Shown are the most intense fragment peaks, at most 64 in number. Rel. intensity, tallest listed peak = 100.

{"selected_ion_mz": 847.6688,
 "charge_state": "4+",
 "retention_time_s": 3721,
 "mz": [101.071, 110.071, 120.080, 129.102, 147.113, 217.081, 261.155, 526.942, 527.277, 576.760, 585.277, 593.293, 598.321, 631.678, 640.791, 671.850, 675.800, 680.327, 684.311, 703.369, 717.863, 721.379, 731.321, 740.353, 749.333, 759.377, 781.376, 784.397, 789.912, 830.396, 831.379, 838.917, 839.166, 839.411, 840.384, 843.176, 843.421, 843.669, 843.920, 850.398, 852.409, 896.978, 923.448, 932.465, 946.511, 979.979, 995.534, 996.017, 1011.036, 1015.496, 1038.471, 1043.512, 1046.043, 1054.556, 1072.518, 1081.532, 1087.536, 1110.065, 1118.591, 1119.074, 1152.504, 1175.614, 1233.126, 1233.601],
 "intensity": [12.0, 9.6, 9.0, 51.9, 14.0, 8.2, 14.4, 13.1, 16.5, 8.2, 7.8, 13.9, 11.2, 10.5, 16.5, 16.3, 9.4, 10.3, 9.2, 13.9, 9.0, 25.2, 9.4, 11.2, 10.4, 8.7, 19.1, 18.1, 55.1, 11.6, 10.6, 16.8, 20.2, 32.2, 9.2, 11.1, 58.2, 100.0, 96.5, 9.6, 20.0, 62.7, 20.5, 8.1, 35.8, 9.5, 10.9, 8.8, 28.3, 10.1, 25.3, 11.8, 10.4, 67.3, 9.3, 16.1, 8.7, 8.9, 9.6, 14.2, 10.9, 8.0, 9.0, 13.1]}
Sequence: KSETFSTAADNQSEVTIHVLQGERPMAAQNK, probability 0.99
Chemical formula: C142H231N43O51S
Monoisotopic mass: 3386.6525 Da
Mass error: -1.9 ppm
Intensity explained: 77%
Bond coverage: 17 of 30
Measured neutral mass: 3386.646 Da
Assignments:
101.07  imm. Q
110.07  imm. H
120.08  imm. F
129.10  y1-H2O
147.11  y1
217.08  int. SE
261.16  y2
526.94  y14+++
527.28  y14+++ isotope
576.76  b11++
593.29  b5
598.32  y16+++
640.79  b12++
671.85  y12++
675.80  b13-NH3++
680.33  b6
684.31  b13++
703.37  y19+++
721.38  y13++
759.38  y7
781.38  b7
789.91  y14++
840.38  b16-NH3++
843.18  prec-H2O++++
843.42  prec-NH3++++
843.67  prec-NH3++++ isotope
843.92  prec-NH3++++ 2nd isotope
852.41  b8
896.98  y16++
923.45  b9
932.47  y26+++
946.51  y17++
1011.04  y18++
1038.47  b10
1046.04  y19-NH3++
1054.56  y19++
1110.07  y20-NH3++
1118.59  y20++
1152.50  b11
1175.61  y21++
1233.13  y22++

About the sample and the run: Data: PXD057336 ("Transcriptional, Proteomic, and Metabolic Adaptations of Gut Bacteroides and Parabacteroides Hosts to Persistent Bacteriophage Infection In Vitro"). The enzyme used for digestion was trypsin. Instrument: Orbitrap Exploris 480, HCD.